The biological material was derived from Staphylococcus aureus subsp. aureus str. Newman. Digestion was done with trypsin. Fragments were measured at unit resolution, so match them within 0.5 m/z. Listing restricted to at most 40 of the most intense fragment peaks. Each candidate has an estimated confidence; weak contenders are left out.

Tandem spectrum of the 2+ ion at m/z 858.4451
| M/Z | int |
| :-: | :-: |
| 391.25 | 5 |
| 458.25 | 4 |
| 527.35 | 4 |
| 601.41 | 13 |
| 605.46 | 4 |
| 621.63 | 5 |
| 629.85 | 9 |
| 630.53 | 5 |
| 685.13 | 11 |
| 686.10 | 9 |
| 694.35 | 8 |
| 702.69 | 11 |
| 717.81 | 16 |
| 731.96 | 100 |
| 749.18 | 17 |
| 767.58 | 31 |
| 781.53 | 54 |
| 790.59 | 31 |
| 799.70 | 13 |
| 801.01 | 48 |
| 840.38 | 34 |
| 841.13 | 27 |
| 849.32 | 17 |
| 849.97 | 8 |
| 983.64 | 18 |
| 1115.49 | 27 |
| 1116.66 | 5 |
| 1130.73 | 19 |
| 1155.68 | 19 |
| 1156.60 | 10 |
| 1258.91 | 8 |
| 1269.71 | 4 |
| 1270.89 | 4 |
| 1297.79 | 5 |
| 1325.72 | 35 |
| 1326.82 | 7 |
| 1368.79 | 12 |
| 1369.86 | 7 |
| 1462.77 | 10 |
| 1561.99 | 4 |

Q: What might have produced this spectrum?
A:
* DVNEQFSER(+10)PIHVK(+8) | 99%

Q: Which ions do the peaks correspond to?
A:
391.25: y3
458.25: b4
601.41: y5
629.85: y10++
694.35: y11++
731.96: b12++
767.58: y6
781.53: b13++
801.01: y13++
849.32: precursor-H2O++
983.64: y8
1115.49: b9
1116.66: b9 isotope
1130.73: y9
1258.91: y10
1297.79: a11
1325.72: b11
1326.82: b11 isotope
1462.77: b12
1561.99: b13

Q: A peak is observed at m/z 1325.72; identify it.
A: That's b11 at m/z 1325.72, in other words the first 11 residues (DVNEQFSERPI), charge 1+.

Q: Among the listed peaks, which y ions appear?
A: y3, y5, y6, y8, y9, y10, y11 and y13.

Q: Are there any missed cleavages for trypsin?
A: Zero missed sites.

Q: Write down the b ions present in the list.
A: b4, b9, b11, b12 and b13.